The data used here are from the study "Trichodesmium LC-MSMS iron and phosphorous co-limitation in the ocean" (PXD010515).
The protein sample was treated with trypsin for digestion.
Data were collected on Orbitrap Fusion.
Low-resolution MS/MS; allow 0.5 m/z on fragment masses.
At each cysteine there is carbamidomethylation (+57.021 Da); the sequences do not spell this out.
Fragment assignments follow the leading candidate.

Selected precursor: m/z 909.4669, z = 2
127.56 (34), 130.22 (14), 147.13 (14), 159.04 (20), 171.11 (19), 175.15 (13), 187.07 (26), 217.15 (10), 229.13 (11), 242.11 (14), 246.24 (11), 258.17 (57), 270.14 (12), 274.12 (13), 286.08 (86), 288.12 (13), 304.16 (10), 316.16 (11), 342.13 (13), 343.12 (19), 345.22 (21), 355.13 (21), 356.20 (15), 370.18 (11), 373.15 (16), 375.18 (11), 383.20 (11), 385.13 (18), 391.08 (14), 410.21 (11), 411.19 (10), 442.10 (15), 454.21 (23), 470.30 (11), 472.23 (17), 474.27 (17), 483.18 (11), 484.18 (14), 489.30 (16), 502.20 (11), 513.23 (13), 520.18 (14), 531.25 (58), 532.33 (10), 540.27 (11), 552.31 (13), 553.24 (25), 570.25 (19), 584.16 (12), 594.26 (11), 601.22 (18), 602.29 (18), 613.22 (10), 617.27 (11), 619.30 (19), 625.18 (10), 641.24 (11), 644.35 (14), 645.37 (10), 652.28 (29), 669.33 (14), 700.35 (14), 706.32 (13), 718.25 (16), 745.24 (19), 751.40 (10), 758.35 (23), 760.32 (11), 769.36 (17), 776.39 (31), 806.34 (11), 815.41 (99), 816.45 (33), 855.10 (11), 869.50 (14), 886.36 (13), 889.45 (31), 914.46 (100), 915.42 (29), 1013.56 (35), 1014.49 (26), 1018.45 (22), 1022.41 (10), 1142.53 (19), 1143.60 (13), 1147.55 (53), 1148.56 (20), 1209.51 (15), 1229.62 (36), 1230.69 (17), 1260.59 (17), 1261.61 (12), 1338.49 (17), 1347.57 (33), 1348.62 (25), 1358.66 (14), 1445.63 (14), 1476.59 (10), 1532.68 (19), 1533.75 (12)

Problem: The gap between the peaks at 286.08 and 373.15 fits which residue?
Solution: A difference of 87.07 is observed; it matches serine (S), residue mass 87.03.

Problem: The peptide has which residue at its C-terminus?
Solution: It is lysine (K).

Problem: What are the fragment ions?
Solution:
147.13 y1
246.24 y2
345.22 y3
474.27 y4
531.25 y5
644.35 y6
758.35 y7
815.41 y8
914.46 y9
1013.56 y10
1142.53 y11
1229.62 y12
1358.66 y13
1445.63 y14
1532.68 y15
286.08 b2
373.15 b3
229.13 y2-17
513.23 y5-18
355.13 b3-18
442.10 b4-18
886.36 b8-18
258.17 a2
159.04 immonium W
532.33 y5+i
816.45 y8+i
915.42 y9+i
1014.49 y10+i
1143.60 y11+i
1230.69 y12+i
1533.75 y15+i

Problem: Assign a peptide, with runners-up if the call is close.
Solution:
- VWSSESEVVGNIGEVVK	very high, 99%

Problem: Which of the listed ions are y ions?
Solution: y1, y2, y3, y4, y5, y6, y7, y8, y9, y10, y11, y12, y13, y14 and y15.